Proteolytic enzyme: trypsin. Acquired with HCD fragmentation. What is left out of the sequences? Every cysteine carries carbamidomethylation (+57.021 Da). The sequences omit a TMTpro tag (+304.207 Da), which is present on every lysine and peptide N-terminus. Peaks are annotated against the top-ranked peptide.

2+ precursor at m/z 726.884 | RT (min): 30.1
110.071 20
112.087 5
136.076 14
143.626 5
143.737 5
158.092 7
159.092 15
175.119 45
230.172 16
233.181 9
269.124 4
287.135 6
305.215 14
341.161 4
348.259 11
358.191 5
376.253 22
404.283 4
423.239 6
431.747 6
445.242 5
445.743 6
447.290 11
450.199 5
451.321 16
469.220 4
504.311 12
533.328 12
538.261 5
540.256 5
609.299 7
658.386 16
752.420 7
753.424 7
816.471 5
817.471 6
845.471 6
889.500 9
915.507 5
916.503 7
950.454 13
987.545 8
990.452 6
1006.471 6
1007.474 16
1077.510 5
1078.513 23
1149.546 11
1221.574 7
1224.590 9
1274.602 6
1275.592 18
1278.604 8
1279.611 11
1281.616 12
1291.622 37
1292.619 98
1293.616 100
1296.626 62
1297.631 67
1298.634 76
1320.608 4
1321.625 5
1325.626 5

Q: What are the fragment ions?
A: 112.087 R-17 immonium; 136.076 Y immonium; 158.092 y1-17; 159.092 W immonium; 175.119 y1; 287.135 y2-17; 305.215 tag ion; 348.259 a1; 376.253 b1; 447.290 b2; 450.199 y3-17; 504.311 b3; 538.261 y4; 609.299 y5; 658.386 b5; 915.507 b7; 1006.471 y9; 1077.510 y10

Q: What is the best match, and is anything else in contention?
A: AAGPGWAAYER (firm, 99%)

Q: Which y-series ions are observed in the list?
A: y1, y4, y5, y9 and y10.

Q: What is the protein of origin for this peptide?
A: Ras GTPase-activating-like protein IQGAP3 (IQGAP3, Q86VI3), residues 5 to 15.

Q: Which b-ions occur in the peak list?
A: b1, b2, b3, b5 and b7.

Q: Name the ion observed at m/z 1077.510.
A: mz=1077.510; ion=y10; description=the last 10 residues (AGPGWAAYER), charge 1+